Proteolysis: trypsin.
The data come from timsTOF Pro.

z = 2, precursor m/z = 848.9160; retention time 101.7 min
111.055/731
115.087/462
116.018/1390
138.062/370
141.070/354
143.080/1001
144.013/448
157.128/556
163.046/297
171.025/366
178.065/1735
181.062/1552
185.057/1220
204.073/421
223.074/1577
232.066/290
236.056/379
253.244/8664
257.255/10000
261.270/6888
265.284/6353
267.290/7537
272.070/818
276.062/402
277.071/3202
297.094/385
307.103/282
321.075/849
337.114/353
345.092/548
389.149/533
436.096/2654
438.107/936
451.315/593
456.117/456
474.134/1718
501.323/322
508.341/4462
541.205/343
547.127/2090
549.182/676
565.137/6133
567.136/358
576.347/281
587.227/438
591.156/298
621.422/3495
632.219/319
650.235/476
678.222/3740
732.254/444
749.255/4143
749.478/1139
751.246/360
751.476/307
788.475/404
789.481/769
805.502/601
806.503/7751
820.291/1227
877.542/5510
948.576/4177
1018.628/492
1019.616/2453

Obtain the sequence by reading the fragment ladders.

A neutral mass of 1695.817 Da follows from the precursor at m/z 848.9160 with charge 2+.

y-ion series, C-terminus onward, starting at 19.018 (water plus a proton):
y1 451.315: +432.297 = K(+304.21)
y2 508.341: +57.026 = G
y3 621.422: +113.081 = L/I
y4 749.478: +128.056 = Q
y5 806.503: +57.025 = G
y6 877.542: +71.039 = A
y7 948.576: +71.034 = A
y8 1019.616: +71.040 = A
Difference between MH+ and the last y ion: 677.21 = an unassigned stretch

Reading the b ions from the N-terminus, with a proton (1.007) as the start:
b? 565.137: +564.130 = an unassigned stretch
b? 678.222: +113.085 = L/I
b? 749.255: +71.033 = A
b? 820.291: +71.036 = A

So far the sequence reads {564.130}LAAAGQLGK[+304.2071], with masses in place of the unread parts. L stands for leucine or isoleucine, which have the same mass.

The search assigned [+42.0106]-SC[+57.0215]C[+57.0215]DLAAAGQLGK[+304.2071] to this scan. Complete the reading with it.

[+42.0106]-SC[+57.0215]C[+57.0215]D weighs 564.131, for the gap of 564.130.
Peptide mass: 1695.824 Da (calculated).

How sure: 99%
Fragment annotation:
ion	m/z
y1+	451.315
y2+	508.341
y3+	621.422
y4+	749.478
y5+	806.503
y6+	877.542
y7+	948.576
y8+	1019.616
b4+	565.137
b5+	678.222
b6+	749.255
b7+	820.291
y5-NH3+	789.481
b2-H2O+	272.070
b4-H2O+	547.127
AA-CO internal	115.087
AA internal	143.080
C[+57.0215]D internal	276.062
C[+57.0215]DL internal	389.149
C[+57.0215]C[+57.0215]D internal	436.096